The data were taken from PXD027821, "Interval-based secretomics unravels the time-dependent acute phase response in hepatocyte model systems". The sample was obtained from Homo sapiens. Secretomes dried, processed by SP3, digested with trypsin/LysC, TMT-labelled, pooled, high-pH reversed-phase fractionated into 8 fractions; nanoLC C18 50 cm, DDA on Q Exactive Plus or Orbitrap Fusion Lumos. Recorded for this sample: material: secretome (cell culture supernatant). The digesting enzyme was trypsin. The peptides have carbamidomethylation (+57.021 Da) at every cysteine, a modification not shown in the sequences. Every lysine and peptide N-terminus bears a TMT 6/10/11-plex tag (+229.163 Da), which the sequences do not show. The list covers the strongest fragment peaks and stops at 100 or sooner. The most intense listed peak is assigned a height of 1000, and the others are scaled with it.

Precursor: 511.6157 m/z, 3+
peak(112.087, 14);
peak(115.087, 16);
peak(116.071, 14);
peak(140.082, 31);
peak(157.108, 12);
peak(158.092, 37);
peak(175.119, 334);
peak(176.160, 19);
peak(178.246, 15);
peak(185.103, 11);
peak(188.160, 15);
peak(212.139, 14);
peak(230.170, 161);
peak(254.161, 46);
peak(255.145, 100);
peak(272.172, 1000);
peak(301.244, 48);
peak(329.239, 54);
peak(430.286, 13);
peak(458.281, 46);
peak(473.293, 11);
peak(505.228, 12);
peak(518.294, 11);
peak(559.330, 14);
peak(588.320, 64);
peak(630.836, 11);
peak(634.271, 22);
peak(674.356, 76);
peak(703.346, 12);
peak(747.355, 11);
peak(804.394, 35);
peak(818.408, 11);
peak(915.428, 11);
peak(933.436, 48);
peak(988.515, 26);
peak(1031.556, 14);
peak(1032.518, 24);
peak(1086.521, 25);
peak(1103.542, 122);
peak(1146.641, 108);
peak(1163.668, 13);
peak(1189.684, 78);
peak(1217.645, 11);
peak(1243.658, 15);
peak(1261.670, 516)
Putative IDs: {"VETDKDDPR": "confident"}
Modifications: only the fixed ones
Molecular formula: C59[13C]8H111N15[15N]2O23
Monoisotopic mass: 1531.8248 Da
Share of listed intensity explained: 81%
Precursor neutral mass: 1531.825 Da
Order taken from the database: K5-D6
Peaks accounted for: y1 175.119, y2 272.172, b1 329.239, b2 458.281, b3 559.330, b4 674.356, b6 1146.641, b7 1261.670, y1-H2O 157.108, y1-NH3 158.092, y2-H2O 254.161, y2-NH3 255.145, b7-H2O 1243.658, a1 301.244, a2 430.286, internal DK 473.293, internal DKD 588.320, internal DKDD 703.346, R-NH3 immonium 112.087, cleaved tag 230.170